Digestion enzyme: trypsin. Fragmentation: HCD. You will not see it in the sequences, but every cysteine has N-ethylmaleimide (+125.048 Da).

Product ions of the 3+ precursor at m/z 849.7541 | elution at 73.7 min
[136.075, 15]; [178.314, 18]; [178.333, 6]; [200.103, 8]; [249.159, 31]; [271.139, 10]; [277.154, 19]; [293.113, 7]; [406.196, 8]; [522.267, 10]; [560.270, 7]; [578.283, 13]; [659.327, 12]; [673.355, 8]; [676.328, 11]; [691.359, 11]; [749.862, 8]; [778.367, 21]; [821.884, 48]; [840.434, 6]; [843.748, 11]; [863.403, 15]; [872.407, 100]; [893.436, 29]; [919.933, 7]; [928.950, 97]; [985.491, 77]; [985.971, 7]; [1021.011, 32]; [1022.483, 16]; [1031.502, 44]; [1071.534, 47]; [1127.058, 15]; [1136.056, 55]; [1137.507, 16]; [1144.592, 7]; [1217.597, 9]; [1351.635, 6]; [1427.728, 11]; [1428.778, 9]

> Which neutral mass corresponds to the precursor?
Computed: 2546.240 Da. Method: (m/z − 1.00728) × 3.

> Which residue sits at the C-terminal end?
It is arginine (R).

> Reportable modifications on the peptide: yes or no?
None to report.

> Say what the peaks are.
522.267 (y4), 659.327 (y5), 893.436 (y7), 1022.483 (y8), 1137.507 (y9), 1351.635 (y11), 676.328 (y11^2), 749.862 (y12^2), 778.367 (y13^2), 821.884 (y14^2), 872.407 (y15^2), 928.950 (y16^2), 985.491 (y17^2), 1021.011 (y18^2), 1071.534 (y19^2), 1136.056 (y20^2), 1217.597 (y21^2), 277.154 (b2), 406.196 (b3), 578.283 (b5), 691.359 (b6), 863.403 (y15-H2O^2), 1127.058 (y20-H2O^2), 560.270 (b5-H2O), 673.355 (b6-H2O), 249.159 (a2), 843.748 (precursor-H2O^3), 293.113 (int. YE), 136.075 (Y immonium)

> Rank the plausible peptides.
LYETALLTSGFTLDEPHHFAER 99%

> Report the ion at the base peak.
At m/z 872.407: y15^2, corresponding to the last 15 residues (TSGFTLDEPHHFAER), charge 2+.